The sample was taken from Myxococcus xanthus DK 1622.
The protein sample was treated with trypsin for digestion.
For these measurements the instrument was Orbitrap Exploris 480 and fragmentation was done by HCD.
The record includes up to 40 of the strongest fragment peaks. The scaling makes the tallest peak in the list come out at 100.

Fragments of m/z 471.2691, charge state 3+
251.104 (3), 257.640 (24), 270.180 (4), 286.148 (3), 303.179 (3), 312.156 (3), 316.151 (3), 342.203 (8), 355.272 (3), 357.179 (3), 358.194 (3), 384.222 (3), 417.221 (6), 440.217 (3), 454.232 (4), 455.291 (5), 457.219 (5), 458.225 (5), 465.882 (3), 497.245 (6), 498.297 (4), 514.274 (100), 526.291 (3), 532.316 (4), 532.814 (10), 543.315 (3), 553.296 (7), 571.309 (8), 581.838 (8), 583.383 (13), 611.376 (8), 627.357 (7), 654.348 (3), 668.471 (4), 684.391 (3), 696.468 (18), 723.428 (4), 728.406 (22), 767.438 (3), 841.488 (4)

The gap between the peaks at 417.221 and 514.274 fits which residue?
A residue mass of 97.053, that of proline (P), matches the observed gap of 97.053.

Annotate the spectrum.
{"514.274": "y4", "257.640": "y4^2+", "728.406": "y6", "571.309": "b6", "627.357": "y5", "553.296": "b6-18", "497.245": "y4-17", "417.221": "y3", "458.225": "b5", "841.488": "y7", "303.179": "y2", "440.217": "b5-18", "286.148": "y2-17", "684.391": "b7", "357.179": "b4", "543.315": "a6", "316.151": "int(VDT)"}

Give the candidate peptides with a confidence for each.
- AAVDTLITIPNQR - 99%

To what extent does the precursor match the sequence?
m/z (calc) = 471.2683; error = +1.7 ppm.

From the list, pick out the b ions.
b4, b5, b6 and b7.